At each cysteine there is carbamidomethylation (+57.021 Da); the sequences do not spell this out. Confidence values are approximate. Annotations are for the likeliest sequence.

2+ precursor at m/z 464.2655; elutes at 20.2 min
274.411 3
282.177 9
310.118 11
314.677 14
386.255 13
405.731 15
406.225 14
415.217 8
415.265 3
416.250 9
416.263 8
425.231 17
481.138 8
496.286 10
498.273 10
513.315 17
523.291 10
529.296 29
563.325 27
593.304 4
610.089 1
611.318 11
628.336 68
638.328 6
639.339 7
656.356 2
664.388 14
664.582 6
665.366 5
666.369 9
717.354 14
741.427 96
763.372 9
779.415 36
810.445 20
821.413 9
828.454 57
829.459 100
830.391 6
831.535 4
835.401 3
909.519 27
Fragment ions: y4 at 513.315, y5 +D at 628.336, y5++ at 314.677, y6 +L at 741.427, y7 +S at 828.454, b4 at 415.217, b6 +QL at 656.356, y4-NH3 at 496.286, y5-NH3 at 611.318, y7-H2O at 810.445, y7-H2O++ at 405.731, y7-NH3++ at 406.225, b3-H2O at 282.177, b6-NH3 at 639.339
Candidate peptides:
  VSLDQLPR (confident)
Precursor error: -2.2 ppm
Bond coverage: 5 of 7

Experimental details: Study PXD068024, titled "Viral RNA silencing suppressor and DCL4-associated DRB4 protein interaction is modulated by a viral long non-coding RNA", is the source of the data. Organism(s): Nicotiana benthamiana. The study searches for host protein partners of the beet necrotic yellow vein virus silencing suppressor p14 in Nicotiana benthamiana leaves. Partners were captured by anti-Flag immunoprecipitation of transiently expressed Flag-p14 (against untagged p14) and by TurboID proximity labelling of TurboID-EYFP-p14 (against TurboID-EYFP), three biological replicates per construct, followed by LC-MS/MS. Sample conditions: material: leaf; treatment: TurboID-EYFP-p14 (bait); extract: streptavidin enrichment of biotinylated proteins; dose: 200 µM biotin; time: 40 h post-infiltration plus 6 h biotin; method: timsTOF Pro 2, DDA. Proteins were digested with trypsin.